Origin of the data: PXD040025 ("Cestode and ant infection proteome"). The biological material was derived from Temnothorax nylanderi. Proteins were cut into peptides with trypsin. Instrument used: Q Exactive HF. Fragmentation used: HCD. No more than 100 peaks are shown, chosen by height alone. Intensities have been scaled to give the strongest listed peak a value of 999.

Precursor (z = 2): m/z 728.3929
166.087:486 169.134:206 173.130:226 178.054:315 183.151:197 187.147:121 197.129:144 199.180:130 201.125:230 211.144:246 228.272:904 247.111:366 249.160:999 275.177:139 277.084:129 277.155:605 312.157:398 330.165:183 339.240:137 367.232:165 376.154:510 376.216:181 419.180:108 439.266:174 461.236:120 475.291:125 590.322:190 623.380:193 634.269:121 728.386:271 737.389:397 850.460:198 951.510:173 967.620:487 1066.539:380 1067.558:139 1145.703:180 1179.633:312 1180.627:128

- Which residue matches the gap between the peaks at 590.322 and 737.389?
  That is a gap of 147.067, so it matches phenylalanine (F) (residue mass 147.068).

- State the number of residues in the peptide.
  Residues: 12.

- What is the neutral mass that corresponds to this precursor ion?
  1454.771 Da, calculated as (m/z − 1.00728) × 2.

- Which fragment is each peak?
  275.177,y2
376.216,y3
475.291,y4
590.322,y5
737.389,y6
850.460,y7
951.510,y8
1066.539,y9
1179.633,y10
277.155,b2
249.160,a2
312.157,internal-IDT-H2O
330.165,internal-IDT
1180.627,y10 isotope

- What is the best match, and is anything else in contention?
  {"YLIDTIFDVTQK": "almost certain"}

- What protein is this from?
  Phosphoglucomutase-2 (LOC112458896, A0A6J1Q9Y4, Temnothorax curvispinosus), residues 86 to 97 (other genes whose proteins hold it: 1).

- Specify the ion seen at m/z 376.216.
  m/z 376.216 is y3: the last 3 residues (TQK), charge 1+.

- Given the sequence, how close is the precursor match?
  The calculated value is m/z 728.3901, and the resulting error is +3.8 ppm.

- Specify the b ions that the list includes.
  b2.